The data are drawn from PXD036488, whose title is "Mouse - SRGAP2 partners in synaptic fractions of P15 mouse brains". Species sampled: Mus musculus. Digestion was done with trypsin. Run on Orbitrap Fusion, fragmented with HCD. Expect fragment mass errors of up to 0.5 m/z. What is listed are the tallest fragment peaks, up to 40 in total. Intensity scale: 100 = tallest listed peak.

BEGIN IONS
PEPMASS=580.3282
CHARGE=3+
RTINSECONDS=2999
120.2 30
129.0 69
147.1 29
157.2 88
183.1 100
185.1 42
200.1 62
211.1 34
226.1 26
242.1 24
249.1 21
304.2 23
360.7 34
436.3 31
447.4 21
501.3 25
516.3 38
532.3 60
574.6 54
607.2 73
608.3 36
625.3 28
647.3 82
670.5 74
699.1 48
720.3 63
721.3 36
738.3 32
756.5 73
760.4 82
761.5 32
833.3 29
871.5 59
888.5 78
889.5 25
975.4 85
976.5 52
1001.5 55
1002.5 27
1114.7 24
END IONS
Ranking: {"QVDGPQLLQLDGSKLK": "99%"}
Modified residues: none
Theoretical neutral mass: 1737.9625 Da
Precursor error: +0.2 ppm
Bond coverage: 11 of 15
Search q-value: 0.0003
Residues whose order the peaks leave open: Q1-V2, G12-L15
Ion assignments: y7 at 760.4 | y6 at 647.3 | y8 at 888.5 | y12++ at 670.5 | b6-H2O at 607.2 | y14++ at 756.5 | y1-H2O at 129.0 | b7-H2O at 720.3 | a2 at 200.1 | y5 at 532.3 | y9 at 1001.5 | prec-H2O+++ at 574.6 | y13++ at 699.1 | b6-H2O isotope at 608.3 | b7-H2O isotope at 721.3 | b7 at 738.3 | y7 isotope at 761.5 | y1 at 147.1 | b8-H2O at 833.3 | b6 at 625.3 | y9 isotope at 1002.5 | y8 isotope at 889.5 | y9++ at 501.3 | y10 at 1114.7 | y2-H2O at 242.1 | y12+++ at 447.4 | b5++ at 249.1